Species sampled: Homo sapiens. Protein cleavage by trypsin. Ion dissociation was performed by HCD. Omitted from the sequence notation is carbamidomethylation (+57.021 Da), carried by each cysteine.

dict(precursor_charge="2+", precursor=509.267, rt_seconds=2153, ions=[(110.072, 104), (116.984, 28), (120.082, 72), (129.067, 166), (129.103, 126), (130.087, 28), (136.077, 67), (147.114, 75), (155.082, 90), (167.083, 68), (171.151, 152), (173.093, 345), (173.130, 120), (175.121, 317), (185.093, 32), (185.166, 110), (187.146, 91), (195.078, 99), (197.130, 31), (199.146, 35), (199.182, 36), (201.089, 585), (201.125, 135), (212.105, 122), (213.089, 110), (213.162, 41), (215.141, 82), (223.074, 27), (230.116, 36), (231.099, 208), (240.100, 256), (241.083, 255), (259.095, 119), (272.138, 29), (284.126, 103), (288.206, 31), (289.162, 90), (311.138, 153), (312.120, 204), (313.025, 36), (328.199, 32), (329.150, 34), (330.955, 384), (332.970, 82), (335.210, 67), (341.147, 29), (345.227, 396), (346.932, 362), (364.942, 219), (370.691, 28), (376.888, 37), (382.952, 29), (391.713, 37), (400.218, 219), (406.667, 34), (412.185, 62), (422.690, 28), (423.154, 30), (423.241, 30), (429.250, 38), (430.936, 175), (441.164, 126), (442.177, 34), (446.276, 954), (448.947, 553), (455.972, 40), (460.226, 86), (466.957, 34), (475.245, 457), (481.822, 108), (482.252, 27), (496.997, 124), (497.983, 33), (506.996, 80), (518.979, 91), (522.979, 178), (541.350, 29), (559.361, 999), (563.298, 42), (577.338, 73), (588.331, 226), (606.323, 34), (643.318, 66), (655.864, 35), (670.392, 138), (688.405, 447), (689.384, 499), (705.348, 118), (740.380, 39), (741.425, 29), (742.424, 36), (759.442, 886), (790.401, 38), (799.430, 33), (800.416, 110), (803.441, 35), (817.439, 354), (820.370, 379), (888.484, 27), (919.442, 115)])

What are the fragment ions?
175.121,y1
288.206,y2
345.227,y3
446.276,y4
559.361,y5
688.405,y6
759.442,y7
888.484,y8
259.095,b2
328.199,y3-NH3
429.250,y4-NH3
541.350,y5-H2O
670.392,y6-H2O
741.425,y7-H2O
241.083,b2-H2O
312.120,b3-H2O
441.164,b4-H2O
231.099,a2

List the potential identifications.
{"EQ[Deamidated]AELTGLR": "near certain"}